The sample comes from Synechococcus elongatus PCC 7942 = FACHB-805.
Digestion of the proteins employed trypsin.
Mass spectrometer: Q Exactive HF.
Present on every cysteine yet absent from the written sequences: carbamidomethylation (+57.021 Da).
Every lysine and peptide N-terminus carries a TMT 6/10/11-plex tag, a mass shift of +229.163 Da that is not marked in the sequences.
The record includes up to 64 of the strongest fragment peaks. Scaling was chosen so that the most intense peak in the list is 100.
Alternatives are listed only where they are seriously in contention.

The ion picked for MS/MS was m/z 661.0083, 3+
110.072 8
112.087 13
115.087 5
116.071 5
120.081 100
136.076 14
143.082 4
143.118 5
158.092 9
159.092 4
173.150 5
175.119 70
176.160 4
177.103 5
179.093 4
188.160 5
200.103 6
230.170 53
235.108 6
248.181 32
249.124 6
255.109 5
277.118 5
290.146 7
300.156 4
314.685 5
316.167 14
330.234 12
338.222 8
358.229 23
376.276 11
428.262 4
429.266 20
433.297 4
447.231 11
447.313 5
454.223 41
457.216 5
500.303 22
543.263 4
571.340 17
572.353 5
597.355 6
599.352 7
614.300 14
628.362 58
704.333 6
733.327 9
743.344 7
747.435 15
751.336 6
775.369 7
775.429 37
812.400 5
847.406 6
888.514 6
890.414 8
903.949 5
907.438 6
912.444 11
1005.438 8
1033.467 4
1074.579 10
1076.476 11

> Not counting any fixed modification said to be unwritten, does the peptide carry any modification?
The answer is no.

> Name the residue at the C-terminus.
R, arginine.

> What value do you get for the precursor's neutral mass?
1980.003 Da, i.e. (m/z − 1.00728) × 3.

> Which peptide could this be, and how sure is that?
QAAAGFLADFEANRDR, very high

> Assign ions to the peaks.
112.087 = imm. R-NH3; 115.087 = internal AA-CO; 120.081 = imm. F; 143.082 = internal AA; 158.092 = y1-NH3; 175.119 = y1; 200.103 = internal AAG; 230.170 = tag ion; 249.124 = internal FE-CO; 277.118 = internal FE; 290.146 = y2; 300.156 = internal LAD; 316.167 = y5(2+); 330.234 = a1; 358.229 = b1; 429.266 = b2; 454.223 = y7(2+); 457.216 = internal ANRD; 500.303 = b3; 543.263 = y4-NH3; 571.340 = b4; 614.300 = y5-NH3; 628.362 = b5; 743.344 = y6-NH3; 747.435 = a6; 775.429 = b6; 812.400 = y15(2+); 888.514 = b7; 890.414 = y7-NH3; 903.949 = b15(2+); 907.438 = y7; 1005.438 = y8-NH3; 1074.579 = b9; 1076.476 = y9-NH3

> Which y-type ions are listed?
y1, y2, y5, y7 and y15.

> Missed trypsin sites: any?
1 skipped, after R14.